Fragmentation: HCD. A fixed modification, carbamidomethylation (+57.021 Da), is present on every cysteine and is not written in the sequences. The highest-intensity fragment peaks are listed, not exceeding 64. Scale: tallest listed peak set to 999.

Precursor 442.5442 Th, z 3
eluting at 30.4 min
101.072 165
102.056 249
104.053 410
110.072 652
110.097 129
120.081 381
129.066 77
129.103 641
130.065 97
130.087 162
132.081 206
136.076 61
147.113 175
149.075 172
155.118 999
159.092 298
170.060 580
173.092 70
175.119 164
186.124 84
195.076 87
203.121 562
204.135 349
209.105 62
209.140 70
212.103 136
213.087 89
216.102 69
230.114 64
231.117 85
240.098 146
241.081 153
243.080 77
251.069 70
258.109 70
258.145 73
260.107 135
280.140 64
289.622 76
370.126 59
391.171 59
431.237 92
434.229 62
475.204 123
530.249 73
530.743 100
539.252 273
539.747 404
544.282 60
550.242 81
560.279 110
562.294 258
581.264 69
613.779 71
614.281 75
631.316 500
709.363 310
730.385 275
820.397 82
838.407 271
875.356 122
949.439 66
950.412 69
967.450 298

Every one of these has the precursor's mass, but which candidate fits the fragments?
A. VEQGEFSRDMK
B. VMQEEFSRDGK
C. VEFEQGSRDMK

Option B: VMQEEFSRDGK.

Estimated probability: 99%
Peak assignments: y1 = 147.113 | y2 = 204.135 | y5 = 562.294 | y6 = 709.363 | y7 = 838.407 | y8 = 967.450 | y10²⁺ = 613.779 | b2 = 231.117 | y1-H2O = 129.103 | y1-NH3 = 130.087 | y2-H2O = 186.124 | y5-H2O = 544.282 | y7-H2O = 820.397 | y8-H2O = 949.439 | y9-H2O²⁺ = 539.252 | y9-NH3²⁺ = 539.747 | a2 = 203.121 | imm. Q = 101.072 | imm. E = 102.056 | imm. M = 104.053 | imm. F = 120.081 | y10²⁺ 13C = 614.281
Likely also present: WEAAHVAEQQR [z=3] - y1 = 175.119 | y3 = 431.237 | y4 = 560.279 | y5 = 631.316 | y6 = 730.385